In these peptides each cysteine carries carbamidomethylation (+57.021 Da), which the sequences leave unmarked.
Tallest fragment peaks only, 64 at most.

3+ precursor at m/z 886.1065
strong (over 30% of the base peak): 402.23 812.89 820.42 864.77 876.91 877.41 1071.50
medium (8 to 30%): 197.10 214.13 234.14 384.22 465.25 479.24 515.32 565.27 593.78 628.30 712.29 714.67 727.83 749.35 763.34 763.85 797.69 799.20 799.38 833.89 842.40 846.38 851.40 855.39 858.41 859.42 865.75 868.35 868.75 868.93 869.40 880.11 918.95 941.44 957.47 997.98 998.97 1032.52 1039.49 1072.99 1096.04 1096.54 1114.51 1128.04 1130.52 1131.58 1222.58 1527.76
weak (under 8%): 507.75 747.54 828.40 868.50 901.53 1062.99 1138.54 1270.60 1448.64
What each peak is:
mz,ion
234.14,y(2)
402.23,y(4)
515.32,y(5)
1032.52,y(9)
1527.76,y(15)
918.95,y(18)(2+)
214.13,b(2)
820.42,b(8)
957.47,b(9)
479.24,b(9)(2+)
507.75,b(10)(2+)
565.27,b(11)(2+)
593.78,b(12)(2+)
727.83,b(15)(2+)
812.89,b(17)(2+)
876.91,b(18)(2+)
941.44,b(19)(2+)
997.98,b(20)(2+)
1071.50,b(21)(2+)
1128.04,b(22)(2+)
384.22,y(4)-H2O
197.10,b(2)-NH3
1062.99,b(21)-NH3(2+)
864.77,precursor-CH4SO(3+)
880.11,precursor-H2O(3+)
877.41,b(18)(2+) 13C
Top hit: GRPAPGFHHGDGPGNAVQEIM[+15.9949]IPASK 0.99
Modifications: oxidation on M21 | Elemental formula: C115H178N36O35S | Calculated monoisotopic mass: 2655.2976 Da | Precursor mass error: +0.0 ppm | Matched intensity: 58% | Bonds covered: 14 of 25 | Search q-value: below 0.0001 | Protein: Far upstream element-binding protein 1 (Fubp1, Q91WJ8) | Protein positions: 167-192 | Order not shown by the fragments: G1-R2, P3-H8, P13-N15, A16-V17, P23-A24, S25-K26

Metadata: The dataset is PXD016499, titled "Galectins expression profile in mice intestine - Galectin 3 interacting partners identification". Derived from Mus musculus. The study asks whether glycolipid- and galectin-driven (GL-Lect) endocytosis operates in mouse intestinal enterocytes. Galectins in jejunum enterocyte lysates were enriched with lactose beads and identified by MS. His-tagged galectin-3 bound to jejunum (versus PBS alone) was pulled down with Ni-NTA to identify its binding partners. Conditions of this sample: strain: C57BL/6; material: jejunum enterocytes. Protease used: trypsin. Fragmentation was carried out by HCD.